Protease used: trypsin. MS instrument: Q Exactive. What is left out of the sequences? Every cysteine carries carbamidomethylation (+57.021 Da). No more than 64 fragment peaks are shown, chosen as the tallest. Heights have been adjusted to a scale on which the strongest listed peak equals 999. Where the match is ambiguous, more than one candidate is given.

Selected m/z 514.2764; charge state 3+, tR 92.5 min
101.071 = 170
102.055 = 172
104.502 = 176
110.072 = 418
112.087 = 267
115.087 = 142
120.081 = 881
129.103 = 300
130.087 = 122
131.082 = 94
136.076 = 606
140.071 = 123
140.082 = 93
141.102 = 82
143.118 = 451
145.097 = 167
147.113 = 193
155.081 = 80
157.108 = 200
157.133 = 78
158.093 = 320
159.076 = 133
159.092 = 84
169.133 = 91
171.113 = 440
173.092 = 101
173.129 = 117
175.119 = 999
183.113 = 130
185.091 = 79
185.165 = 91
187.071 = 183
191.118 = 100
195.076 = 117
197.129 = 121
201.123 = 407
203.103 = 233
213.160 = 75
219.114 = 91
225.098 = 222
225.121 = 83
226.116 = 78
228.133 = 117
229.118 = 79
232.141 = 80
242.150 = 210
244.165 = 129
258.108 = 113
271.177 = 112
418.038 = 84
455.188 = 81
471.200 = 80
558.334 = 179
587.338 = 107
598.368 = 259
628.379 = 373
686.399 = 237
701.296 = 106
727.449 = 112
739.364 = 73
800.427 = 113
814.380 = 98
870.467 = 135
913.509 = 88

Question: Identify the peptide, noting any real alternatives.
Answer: TESHVM(ox)LVDLRPK
Reliability: 0.98
Other contenders: -

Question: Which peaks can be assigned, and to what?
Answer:
ion	m/z
immonium E	102.055
immonium H	110.072
immonium R-NH3	112.087
y(1)-H2O	129.103
y(1)-NH3	130.087
y(1)	147.113
a(2)	203.103
y(2)	244.165
b(4)	455.188
y(5)	628.379
b(6)	701.296
y(6)	727.449
b(7)	814.380